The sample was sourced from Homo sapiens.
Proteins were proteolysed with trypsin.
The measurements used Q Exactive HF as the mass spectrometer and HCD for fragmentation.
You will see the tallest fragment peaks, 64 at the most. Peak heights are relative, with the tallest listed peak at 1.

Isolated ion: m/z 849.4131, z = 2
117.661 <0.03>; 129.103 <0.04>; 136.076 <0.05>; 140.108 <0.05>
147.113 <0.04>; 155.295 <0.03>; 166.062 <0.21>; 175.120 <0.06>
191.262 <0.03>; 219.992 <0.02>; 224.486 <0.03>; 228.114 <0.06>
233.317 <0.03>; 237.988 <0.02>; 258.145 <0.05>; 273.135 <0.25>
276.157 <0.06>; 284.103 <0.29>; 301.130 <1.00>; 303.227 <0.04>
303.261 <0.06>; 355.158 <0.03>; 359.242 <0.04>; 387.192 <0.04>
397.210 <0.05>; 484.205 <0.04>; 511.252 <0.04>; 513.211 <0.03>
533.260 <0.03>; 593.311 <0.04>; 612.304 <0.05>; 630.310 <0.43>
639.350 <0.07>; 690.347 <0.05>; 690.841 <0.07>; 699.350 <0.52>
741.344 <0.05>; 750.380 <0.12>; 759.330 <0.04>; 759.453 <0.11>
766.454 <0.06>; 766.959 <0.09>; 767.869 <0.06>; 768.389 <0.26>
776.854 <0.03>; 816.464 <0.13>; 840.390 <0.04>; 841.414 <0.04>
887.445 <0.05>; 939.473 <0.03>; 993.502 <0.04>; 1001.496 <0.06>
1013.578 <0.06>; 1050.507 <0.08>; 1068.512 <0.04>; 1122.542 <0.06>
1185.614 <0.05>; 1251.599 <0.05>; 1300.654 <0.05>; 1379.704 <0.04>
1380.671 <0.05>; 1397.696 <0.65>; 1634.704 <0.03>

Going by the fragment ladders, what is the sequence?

At charge 2+, a precursor m/z of 849.4131 gives a neutral mass of 1696.812 Da.

y ladder, starting at 19.018 for water plus a proton, read from the C-terminus:
y1 147.113: +128.095 = K
y2 276.157: +129.044 = E
y? 533.260: +257.103 = perhaps A + W, or E + Q (order unknown)
y? 630.310: +97.050 = P
y? 887.445: +257.135 = perhaps A + W, or E + K, or R + T (order unknown)
y? 1001.496: +114.051 = N
y? 1185.614: +184.118 = perhaps A + L/I (order unknown)
y? 1300.654: +115.040 = D
y? 1397.696: +97.042 = P
Step from the last y ion to MH+: 300.12 = perhaps H + Y, or N + W (order unknown)

b ladder, read from the N-terminal end, beginning with a proton (1.007):
b2 301.130: +300.123 = perhaps H + Y, or N + W (order unknown)
b4 513.211: +212.081 = perhaps D + P (order unknown)
b? 939.473: +426.262 = residues not identified by this step
b? 1068.512: +129.039 = E

b 939.473 plus y 887.445 differs from the neutral mass plus two protons by 128.09 = K

These singly charged ions give only part of the sequence: <300.123>PD<184.118>NKEP<257.103>EK.

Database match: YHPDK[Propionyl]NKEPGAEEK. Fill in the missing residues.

YH accounts for the 300.123 gap (calc. 300.122).
K[Propionyl] accounts for the 184.118 gap (calc. 184.121).
GAE accounts for the 257.103 gap (calc. 257.101).
Calculated mass 1696.806 Da; observed 1696.812 Da.

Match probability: 90%
Identified fragments: 301.130 -> b2; 1397.696 -> y12; 699.350 -> y12^2+; 630.310 -> y6; 768.389 -> int(PDK[Propionyl]NKE); 273.135 -> a2; 1050.507 -> b8-H2O; 690.841 -> y12-NH3^2+; 639.350 -> int(PDK[Propionyl]NK); 1001.496 -> y9; 276.157 -> y2; 1380.671 -> y12-NH3; 741.344 -> y7-H2O; 258.145 -> y2-H2O; 1300.654 -> y11; 397.210 -> int(PDK[Propionyl]); 136.076 -> Imm-Y; 1185.614 -> y10; 612.304 -> y6-H2O; 690.347 -> y12-H2O^2+; 887.445 -> y8; 484.205 -> int(PGAEE); 387.192 -> y3-H2O; 1068.512 -> b8; 147.113 -> y1; 129.103 -> y1-H2O; 511.252 -> int(PDK[Propionyl]N); 593.311 -> y10^2+; 939.473 -> b7; 533.260 -> y5; 513.211 -> b4